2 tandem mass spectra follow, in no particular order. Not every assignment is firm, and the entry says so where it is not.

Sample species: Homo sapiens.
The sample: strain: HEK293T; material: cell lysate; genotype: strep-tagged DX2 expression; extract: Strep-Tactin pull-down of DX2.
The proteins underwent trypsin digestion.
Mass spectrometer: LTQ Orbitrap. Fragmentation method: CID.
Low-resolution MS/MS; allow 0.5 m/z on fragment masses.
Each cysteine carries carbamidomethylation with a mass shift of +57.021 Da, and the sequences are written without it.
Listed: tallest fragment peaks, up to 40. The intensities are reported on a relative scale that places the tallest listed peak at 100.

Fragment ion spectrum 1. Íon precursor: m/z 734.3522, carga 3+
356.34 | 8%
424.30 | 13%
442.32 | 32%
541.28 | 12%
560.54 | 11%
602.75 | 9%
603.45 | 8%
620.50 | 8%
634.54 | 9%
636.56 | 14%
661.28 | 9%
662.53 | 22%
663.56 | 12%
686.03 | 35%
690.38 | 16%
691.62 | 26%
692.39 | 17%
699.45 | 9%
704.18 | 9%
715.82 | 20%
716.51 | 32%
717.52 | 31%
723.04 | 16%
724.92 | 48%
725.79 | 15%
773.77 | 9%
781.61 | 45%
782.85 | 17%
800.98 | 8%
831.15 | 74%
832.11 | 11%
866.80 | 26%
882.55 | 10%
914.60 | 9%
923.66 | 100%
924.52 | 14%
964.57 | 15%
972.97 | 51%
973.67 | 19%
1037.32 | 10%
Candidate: GAQVNAVNQN(+0.98)GCTPLHYAASK (confidence 75%); GAQVNAVN(+0.98)QNGCTPLHYAASK (confidence 5%)
The fragments leave the site open.
Protein: 26S proteasome non-ATPase regulatory subunit 10 (PSMD10, O75832)
Annotation for the leading candidate:
  356.34 b4
  541.28 b6
  602.75 y11++
  781.61 y14++
  831.15 y15++
  866.80 y16++
  882.55 b9
  914.60 y17-H2O++
  923.66 y17++
  972.97 y18++
  1037.32 y19++

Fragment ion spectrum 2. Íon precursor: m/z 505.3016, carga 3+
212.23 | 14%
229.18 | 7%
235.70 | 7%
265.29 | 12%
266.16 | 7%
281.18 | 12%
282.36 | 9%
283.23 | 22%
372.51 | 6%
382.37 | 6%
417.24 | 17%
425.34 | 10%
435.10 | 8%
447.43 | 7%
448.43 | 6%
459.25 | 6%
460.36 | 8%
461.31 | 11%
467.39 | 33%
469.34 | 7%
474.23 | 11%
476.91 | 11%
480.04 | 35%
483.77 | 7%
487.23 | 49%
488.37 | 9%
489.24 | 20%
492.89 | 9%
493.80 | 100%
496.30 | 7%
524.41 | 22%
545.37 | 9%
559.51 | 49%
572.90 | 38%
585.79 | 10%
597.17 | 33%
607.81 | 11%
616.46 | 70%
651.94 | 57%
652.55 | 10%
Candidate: NPASPPLSLLVLHR (confidence 90%)
Protein: Aminoacyl tRNA synthase complex-interacting multifunctional protein 2 (AIMP2, Q13155)
Annotation:
  212.23 b2
  265.29 b3-H2O
  283.23 b3
  425.34 y3
  467.39 b5 or y13+++
  524.41 y4
  545.37 b11++
  572.90 y10++
  616.46 y11++
  651.94 y12++